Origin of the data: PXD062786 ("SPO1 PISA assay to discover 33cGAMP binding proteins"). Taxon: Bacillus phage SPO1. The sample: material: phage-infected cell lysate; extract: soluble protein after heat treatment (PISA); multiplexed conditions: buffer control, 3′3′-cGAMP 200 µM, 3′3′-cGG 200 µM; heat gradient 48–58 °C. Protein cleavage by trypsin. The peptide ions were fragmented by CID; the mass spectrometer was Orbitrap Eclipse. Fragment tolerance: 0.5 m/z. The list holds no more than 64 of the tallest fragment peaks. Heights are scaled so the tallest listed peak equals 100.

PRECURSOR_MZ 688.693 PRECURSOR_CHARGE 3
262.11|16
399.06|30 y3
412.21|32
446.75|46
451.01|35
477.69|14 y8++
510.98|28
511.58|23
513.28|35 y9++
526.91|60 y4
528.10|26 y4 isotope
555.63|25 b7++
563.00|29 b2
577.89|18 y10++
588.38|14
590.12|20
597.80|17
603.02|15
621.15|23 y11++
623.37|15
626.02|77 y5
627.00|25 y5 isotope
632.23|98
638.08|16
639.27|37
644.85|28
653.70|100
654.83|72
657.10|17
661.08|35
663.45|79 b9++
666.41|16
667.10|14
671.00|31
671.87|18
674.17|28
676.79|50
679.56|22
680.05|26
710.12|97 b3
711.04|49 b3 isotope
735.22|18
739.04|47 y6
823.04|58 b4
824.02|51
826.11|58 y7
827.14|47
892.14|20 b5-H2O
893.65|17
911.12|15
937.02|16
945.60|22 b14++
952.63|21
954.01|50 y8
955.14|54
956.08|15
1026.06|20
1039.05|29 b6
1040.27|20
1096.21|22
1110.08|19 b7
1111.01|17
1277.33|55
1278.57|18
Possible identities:
1. [+304.2071]-EEFLSEAQSLVQHSR | high
Formula: C83[13C]7H143N23[15N]2O30 | Explained intensity: 41% | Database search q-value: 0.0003 | Neutral mass: 2063.057 Da